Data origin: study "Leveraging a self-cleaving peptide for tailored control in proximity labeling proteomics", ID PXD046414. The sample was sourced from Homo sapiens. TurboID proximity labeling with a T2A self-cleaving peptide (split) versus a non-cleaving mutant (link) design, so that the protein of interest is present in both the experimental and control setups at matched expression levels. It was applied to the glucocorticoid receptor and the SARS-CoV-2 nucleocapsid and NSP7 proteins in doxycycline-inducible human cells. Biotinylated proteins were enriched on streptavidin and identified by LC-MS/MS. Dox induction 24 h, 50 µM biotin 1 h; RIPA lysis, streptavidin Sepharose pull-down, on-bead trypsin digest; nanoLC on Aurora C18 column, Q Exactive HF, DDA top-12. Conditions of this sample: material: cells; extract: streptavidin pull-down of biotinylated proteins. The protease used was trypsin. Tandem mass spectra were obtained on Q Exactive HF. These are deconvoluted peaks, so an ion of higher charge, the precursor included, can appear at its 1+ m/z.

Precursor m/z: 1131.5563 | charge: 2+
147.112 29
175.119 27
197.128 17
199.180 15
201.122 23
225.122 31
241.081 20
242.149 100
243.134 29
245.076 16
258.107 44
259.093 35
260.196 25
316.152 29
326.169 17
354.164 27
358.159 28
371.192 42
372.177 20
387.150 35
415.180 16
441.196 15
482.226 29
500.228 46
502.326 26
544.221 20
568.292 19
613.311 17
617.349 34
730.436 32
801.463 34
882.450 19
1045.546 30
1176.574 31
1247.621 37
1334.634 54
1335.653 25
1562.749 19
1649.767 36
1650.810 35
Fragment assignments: 147.11 -> y1, 260.20 -> y2, 502.33 -> y4, 617.35 -> y5, 730.44 -> y6, 801.46 -> y7, 1045.55 -> y9, 1176.57 -> y10, 1247.62 -> y11, 1334.63 -> y12, 1562.75 -> y14, 1649.77 -> y15, 242.15 -> b2, 371.19 -> b3, 500.23 -> b4, 613.31 -> b5, 225.12 -> b2-NH3, 354.16 -> b3-NH3, 482.23 -> b4-H2O, 201.12 -> internal LS, 241.08 -> internal EE-H2O, 243.13 -> internal EL, 245.08 -> internal ED, 258.11 -> internal QE, 259.09 -> internal EE, 358.16 -> internal LDE, 372.18 -> internal EEL, 387.15 -> internal QEE, 415.18 -> internal DALD
Top hit: LQEELSDLSAMEDALDELIK (99%)
Chemical formula: C96H160N22O38S
Precursor mass error: -0.2 ppm
Explained intensity: 80%
Protein's organism: Homo sapiens
Observed mass: 2261.098 Da
Order not fixed by the main ion series: L1-Q2, D7-L8, E12-D13, E17-L18